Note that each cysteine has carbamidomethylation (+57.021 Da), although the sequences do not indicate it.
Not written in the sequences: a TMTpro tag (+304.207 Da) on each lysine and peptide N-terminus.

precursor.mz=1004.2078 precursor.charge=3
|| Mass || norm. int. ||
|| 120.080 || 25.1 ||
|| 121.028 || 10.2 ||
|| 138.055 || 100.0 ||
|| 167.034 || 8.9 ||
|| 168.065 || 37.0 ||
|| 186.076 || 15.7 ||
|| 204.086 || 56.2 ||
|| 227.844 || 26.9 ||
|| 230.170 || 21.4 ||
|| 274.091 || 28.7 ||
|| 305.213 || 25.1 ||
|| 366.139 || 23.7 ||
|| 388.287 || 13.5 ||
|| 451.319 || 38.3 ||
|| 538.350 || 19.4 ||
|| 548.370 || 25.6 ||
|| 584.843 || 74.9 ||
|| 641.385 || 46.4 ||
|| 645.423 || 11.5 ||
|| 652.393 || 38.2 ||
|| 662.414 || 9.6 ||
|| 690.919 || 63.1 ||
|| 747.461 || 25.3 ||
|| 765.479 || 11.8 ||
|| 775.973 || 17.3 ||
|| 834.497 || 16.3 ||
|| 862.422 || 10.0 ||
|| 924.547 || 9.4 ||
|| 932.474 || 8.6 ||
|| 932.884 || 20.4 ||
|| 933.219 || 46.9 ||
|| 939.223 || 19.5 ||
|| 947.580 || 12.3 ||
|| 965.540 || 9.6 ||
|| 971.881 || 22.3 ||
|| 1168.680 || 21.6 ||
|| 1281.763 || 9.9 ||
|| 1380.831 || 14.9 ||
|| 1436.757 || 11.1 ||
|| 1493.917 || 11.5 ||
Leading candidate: SKTQDIVLGTS(ph)FLS(ph)INSK [70%]; alternatively SKTQDIVLGT(ph)SFLS(ph)INSK [30%]
Taxon: Homo sapiens
Identified fragments, assuming the first: {"120.080": "imm(F)", "305.213": "whole tag", "451.319": "y1", "538.350": "y2", "584.843": "b5++", "641.385": "b6++", "652.393": "y3", "662.414": "int KTQ", "690.919": "b7++", "747.461": "b8++", "765.479": "y4", "775.973": "b9++", "834.497": "y5-H3PO4", "932.474": "y5", "947.580": "y6-H3PO4", "1168.680": "b5", "1281.763": "b6", "1380.831": "b7", "1493.917": "b8"}

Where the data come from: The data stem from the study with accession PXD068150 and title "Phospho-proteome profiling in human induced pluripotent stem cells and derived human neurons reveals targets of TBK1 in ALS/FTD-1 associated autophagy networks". The sample originates from Homo sapiens. Recorded for this sample: method: TMTpro 18-plex, Orbitrap HCD MS2. The peptides come from proteins digested with trypsin. Ion dissociation was performed by HCD.